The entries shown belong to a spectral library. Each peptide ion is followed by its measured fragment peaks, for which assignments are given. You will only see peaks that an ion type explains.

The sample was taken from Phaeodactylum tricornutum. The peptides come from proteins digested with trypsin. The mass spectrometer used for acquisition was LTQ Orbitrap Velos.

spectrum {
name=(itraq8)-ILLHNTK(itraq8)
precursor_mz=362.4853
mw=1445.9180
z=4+
803.463 <11.0> "y4"
666.405 <50.8> "y3"
644.461 <14.8> "b3"
552.363 <23.1> "y2"
531.378 <15.1> "b2"
515.320 <52.3> "y6^2+"
506.809 <10.1> "y6-17^2+"
498.810 <12.6> "b6^2+"
458.778 <36.5> "y5^2+"
451.315 <23.7> "y1"
448.285 <16.9> "b5^2+"
418.293 <70.7> "b1"
402.236 <100.0> "y4^2+"
393.723 <10.2> "y4-17^2+"
391.265 <10.5> "b4^2+"
364.234 <22.6> "int(LLH)"
305.210 <50.0> "tag ion"
252.109 <15.1> "int(HN)"
251.150 <18.6> "int(LH)"
110.071 <48.3> "immonium H"
}
Posterior probability: 99%

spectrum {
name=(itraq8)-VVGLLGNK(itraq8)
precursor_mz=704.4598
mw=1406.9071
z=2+
1004.638 <14.9> "y7"
905.567 <13.7> "y6"
786.535 <7.6> "b5"
735.464 <10.3> "y4"
673.451 <23.5> "b4"
645.459 <9.7> "a4"
622.381 <22.7> "y3"
560.368 <33.6> "b3"
503.346 <21.5> "b2"
451.315 <30.4> "y1"
404.278 <100.0> "b1"
376.282 <20.5> "a1"
305.209 <37.6> "tag ion"
}
Posterior probability: 99%

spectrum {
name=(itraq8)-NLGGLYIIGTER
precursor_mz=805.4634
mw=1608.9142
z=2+
1191.673 <39.0> "y11"
1078.589 <63.7> "y10"
1021.563 <18.5> "y9"
922.523 <33.6> "b6"
851.465 <16.5> "y7"
759.465 <36.6> "b5"
688.400 <16.2> "y6"
646.378 <27.1> "b4"
589.355 <15.1> "b3"
575.312 <21.2> "y5"
558.287 <14.0> "y5-17"
532.338 <14.3> "b2"
462.229 <22.4> "y4"
445.204 <13.1> "y4-17"
419.252 <100.0> "b1"
391.261 <14.7> "a1"
391.199 <15.5> "int(GGLY)"
305.210 <18.8> "tag ion"
228.135 <15.5> "int(LGG)"
175.119 <94.3> "y1"
158.092 <16.1> "y1-17"
136.076 <38.3> "immonium Y"
}
Posterior probability: 99%

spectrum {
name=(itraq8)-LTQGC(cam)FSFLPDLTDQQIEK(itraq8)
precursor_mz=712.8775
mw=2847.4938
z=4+
1359.697 <10.8> "b9 iso1"
1358.701 <10.7> "b9"
1245.617 <14.4> "b8"
1080.545 <13.4> "b7-18"
1064.586 <13.0> "y6"
864.453 <13.4> "b5"
745.901 <44.2> "y10^2+"
697.378 <100.0> "y9^2+"
693.442 <24.6> "y3"
580.358 <50.5> "y2"
542.246 <12.5> "int(PDLTD)"
451.314 <36.0> "y1"
418.295 <13.7> "b1"
326.170 <9.6> "int(LPD)"
305.209 <11.5> "tag ion"
102.055 <12.3> "immonium E"
}
Posterior probability: 99%

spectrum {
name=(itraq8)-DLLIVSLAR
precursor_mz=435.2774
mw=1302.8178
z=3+
771.504 <5.1> "y7"
759.487 <15.2> "b4"
658.424 <54.8> "y6"
646.403 <79.9> "b3"
618.409 <13.0> "a3"
545.340 <96.0> "y5"
533.320 <100.0> "b2"
527.330 <4.0> "y5-18"
505.326 <15.6> "a2"
446.272 <75.6> "y4"
429.246 <3.9> "y4-17"
420.236 <85.2> "b1"
359.239 <13.2> "y3"
342.213 <3.8> "y3-17"
300.192 <3.0> "int(IVS)"
282.181 <4.6> "int(IVS-18)"
246.156 <7.0> "y2"
229.129 <9.9> "y2-17"
213.159 <4.2> "int(IV)"
201.124 <4.0> "int(SL)"
187.107 <4.0> "int(VS)"
185.165 <9.2> "int(IV-28)"
175.119 <93.8> "y1"
158.092 <8.7> "y1-17"
}
Posterior probability: 99%